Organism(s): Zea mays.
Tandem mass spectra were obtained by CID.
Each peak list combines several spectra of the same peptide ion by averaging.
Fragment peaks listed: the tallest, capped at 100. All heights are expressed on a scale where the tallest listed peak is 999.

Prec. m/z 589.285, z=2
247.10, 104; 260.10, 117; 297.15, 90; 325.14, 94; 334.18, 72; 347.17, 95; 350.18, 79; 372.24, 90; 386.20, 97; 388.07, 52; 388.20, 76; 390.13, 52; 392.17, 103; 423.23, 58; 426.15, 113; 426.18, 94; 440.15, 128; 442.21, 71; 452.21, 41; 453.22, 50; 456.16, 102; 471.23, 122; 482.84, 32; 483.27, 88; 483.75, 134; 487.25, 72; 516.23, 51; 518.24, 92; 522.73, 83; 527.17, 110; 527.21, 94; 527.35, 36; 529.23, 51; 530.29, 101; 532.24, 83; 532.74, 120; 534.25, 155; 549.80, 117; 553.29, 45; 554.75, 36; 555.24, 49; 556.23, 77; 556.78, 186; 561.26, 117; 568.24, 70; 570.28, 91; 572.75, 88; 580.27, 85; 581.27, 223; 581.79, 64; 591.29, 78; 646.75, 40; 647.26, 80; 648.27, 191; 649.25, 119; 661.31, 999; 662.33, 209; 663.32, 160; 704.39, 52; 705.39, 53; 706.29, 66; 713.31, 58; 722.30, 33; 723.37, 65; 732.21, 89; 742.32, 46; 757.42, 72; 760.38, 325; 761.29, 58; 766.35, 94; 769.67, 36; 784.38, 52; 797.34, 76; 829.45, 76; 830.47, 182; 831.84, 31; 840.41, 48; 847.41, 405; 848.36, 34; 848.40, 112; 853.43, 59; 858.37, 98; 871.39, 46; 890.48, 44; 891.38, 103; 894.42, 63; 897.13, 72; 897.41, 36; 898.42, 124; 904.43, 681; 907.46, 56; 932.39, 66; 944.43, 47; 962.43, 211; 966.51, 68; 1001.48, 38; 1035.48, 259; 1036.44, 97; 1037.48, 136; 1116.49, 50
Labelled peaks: 661.31: y7, 760.38: y8 +V, 847.41: y9 +S, 904.43: y10 +G, 1035.48: y11 +M, 518.24: y11 2+, 932.39: b11, 516.23: y5-NH3, 580.27: p-H2O 2+, 260.10: int AMG, 848.40: y9 iso1
Best match: AAMGSVAGDTAAR (almost certain)
Chemical formula: C46H80N16O18S
Theoretical neutral mass: 1176.5557 Da
Matched intensity: 30%
Cleavages seen: 6 of 12